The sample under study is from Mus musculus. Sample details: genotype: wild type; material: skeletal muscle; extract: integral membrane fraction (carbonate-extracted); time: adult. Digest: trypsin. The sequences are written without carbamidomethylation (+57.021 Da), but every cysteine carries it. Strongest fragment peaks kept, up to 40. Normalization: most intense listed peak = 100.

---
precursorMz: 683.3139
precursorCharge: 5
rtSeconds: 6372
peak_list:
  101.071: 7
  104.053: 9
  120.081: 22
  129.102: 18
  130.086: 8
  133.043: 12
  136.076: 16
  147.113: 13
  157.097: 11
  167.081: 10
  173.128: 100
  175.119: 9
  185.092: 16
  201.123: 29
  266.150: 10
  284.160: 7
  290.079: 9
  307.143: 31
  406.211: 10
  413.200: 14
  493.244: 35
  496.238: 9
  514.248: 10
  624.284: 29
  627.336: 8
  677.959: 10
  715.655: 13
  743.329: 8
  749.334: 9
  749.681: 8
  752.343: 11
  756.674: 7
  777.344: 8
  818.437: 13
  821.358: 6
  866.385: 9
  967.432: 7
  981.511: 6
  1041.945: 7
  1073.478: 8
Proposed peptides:
1) SLPSVETLGCTSVICSDKTGTLTTNQMSVCK plus a calcium ion in place of two protons (+37.947 Da), site not determined [40%]
Precursor neutral mass: 3411.533 Da
Peaks accounted for:
- immonium Q, 101.07
- immonium M, 104.05
- y1-H2O, 129.10
- y1-NH3, 130.09
- immonium C(cam), 133.04
- y1, 147.11
- internal PS-CO, 157.10
- internal PS-H2O, 167.08
- a2, 173.13
- internal PS, 185.09
- b2, 201.12
- internal PSV-H2O, 266.15
- internal PSV, 284.16
- y2, 307.14
- y3, 406.21
- internal PSVE, 413.20
- y4, 493.24
- internal PSVET, 514.25
- y5, 624.28
- internal PSVETL, 627.34
- y6, 752.34
- y20^3+, 756.67
- y7, 866.39
- y8, 967.43